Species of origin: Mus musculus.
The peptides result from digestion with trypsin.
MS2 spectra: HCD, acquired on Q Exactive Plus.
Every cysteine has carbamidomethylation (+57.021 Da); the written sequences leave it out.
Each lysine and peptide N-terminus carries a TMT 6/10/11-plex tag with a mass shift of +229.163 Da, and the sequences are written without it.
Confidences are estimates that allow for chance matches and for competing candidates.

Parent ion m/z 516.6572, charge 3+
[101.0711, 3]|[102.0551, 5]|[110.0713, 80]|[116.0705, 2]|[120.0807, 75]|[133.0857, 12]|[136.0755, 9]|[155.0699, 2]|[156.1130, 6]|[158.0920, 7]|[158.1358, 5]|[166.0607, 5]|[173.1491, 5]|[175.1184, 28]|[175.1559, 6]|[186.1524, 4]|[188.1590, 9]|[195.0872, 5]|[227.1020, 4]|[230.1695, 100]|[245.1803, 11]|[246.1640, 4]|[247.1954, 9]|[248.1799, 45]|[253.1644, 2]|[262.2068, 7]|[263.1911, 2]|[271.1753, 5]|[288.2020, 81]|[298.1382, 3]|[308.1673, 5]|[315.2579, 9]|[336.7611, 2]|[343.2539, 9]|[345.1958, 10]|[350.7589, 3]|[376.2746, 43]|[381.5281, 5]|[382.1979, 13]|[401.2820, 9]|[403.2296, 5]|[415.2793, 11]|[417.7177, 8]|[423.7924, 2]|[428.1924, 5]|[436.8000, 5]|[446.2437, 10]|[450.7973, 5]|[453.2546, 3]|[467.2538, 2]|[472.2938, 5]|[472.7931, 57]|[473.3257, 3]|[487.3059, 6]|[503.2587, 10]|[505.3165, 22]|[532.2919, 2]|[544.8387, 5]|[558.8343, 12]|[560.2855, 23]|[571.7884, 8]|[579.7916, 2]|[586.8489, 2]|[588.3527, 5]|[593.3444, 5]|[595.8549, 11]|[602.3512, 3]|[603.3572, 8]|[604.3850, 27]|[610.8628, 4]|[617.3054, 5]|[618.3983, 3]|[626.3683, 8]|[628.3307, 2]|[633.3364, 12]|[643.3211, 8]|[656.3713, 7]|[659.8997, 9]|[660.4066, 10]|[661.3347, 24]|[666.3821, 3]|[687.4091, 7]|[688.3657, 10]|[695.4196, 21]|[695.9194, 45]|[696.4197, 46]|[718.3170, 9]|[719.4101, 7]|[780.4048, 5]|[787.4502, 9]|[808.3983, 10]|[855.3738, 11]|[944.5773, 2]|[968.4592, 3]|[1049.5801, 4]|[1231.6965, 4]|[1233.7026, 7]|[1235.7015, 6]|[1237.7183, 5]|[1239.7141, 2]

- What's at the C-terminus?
  Lysine, symbol K.

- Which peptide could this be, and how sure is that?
  LKEDVEK
Confidence: 99%
Other contenders: n/a

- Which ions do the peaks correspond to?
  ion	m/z
immonium E	102.0551
whole tag	230.1695
y2++	253.1644
a1	315.2579
b1	343.2539
b2++	350.7589
y1	376.2746
b3++	415.2793
b4++	472.7931
y2-H2O	487.3059
y2	505.3165
b6++	586.8489
y6++	603.3572
y3	604.3850
y4	719.4101
b4	944.5773

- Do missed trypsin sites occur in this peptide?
  The chain stayed uncut after K2, which makes 1.

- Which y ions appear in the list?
  y1, y2, y3, y4 and y6.